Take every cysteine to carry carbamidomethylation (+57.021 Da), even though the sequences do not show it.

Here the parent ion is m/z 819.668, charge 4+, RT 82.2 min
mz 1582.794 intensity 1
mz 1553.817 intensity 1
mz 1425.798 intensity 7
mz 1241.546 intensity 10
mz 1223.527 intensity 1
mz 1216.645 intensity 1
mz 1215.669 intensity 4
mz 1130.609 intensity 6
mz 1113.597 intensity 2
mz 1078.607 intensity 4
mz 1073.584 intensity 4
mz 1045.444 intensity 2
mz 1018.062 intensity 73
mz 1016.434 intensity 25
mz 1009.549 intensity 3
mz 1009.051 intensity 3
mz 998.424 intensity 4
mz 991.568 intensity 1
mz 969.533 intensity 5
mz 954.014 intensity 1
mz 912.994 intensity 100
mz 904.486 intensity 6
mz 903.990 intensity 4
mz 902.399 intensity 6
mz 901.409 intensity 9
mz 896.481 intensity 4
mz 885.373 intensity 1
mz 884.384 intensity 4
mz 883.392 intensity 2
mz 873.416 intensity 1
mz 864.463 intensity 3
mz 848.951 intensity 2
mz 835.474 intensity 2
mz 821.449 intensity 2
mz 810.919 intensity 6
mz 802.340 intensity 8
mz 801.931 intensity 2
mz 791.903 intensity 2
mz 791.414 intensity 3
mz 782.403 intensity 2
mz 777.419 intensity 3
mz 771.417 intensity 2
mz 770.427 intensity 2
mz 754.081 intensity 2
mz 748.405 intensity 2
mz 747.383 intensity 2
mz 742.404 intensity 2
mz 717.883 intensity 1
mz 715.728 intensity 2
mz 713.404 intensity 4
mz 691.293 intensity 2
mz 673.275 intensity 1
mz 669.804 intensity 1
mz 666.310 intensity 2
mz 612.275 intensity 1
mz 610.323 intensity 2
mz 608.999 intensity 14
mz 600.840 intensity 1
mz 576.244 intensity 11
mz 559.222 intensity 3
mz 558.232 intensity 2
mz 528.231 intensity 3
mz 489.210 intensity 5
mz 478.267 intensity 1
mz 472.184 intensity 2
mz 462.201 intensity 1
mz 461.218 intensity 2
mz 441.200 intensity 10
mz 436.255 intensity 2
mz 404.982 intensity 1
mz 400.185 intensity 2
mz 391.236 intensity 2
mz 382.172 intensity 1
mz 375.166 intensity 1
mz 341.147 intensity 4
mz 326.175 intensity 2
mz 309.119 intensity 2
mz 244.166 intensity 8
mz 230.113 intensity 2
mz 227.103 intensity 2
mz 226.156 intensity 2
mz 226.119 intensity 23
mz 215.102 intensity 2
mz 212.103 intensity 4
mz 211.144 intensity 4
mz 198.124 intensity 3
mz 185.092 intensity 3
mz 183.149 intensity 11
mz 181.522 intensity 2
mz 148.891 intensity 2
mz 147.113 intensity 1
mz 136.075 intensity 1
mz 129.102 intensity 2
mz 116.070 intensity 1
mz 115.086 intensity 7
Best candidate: NPNYSPEVDPQPLPSTNPIHSRPIFSFPK, 99%
Modified residues: none; Monoisotopic mass: 3274.6411 Da; Explained intensity: 84%; Source protein: Outer envelope pore protein 37, chloroplastic (OEP37, Q4LDF9); Protein positions: 7-35; Taxon: Pisum sativum; Residues the ladder does not order: N1-P2, N3-Y4, P6-E7, P10-Q11, S15-T16, P18-I19, P23-F25
Ion assignments: 129.102 = y1-H2O, 136.075 = imm Y, 147.113 = y1, 183.149 = internal-PL-CO, 185.092 = internal-SP, 198.124 = internal-PQ-CO, 211.144 = internal-PL, 212.103 = b2, 215.102 = internal-VD, 226.119 = internal-PQ, 226.156 = y2-H2O, 227.103 = internal-PE, 244.166 = y2, 309.119 = b3-NH3, 341.147 = internal-DPQ, 375.166 = internal-PNY, 391.236 = y3, 400.185 = internal-PSTN, 436.255 = internal-PQPL, 441.200 = internal-PEVD, 461.218 = a4, 462.201 = internal-PNYS, 472.184 = b4-NH3, 478.267 = y4, 489.210 = b4, 558.232 = b5-H2O, 559.222 = b5-NH3, 576.244 = b5, 608.999 = y16³⁺, 610.323 = internal-PLPSTN, 666.310 = internal-PEVDPQ, 713.404 = y12²⁺, 754.081 = y20³⁺, 770.427 = y13²⁺, 802.340 = b7, 835.474 = y7, 864.463 = y15²⁺, 873.416 = a8, 883.392 = b8-H2O, 884.384 = b8-NH3, 901.409 = b8, 903.990 = y16-H2O²⁺, 904.486 = y16-NH3²⁺, 912.994 = y16²⁺, 969.533 = y17²⁺, 991.568 = y8, 998.424 = b9-H2O, 1009.051 = y18-H2O²⁺, 1009.549 = y18-NH3²⁺, 1016.434 = b9, 1018.062 = y18²⁺, 1073.584 = y19-NH3²⁺, 1078.607 = y9, 1130.609 = y20²⁺, 1215.669 = y10, 1223.527 = b11-H2O, 1241.546 = b11, 1425.798 = y12

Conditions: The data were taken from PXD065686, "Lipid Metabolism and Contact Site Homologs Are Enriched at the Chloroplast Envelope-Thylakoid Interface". The sample under study is from Lathyrus oleraceus. Sample details: material: chloroplast membrane fraction; extract: sucrose gradient membrane fraction, in-gel tryptic digest. Peptides were generated by digestion with trypsin. The instrument used was Orbitrap Eclipse.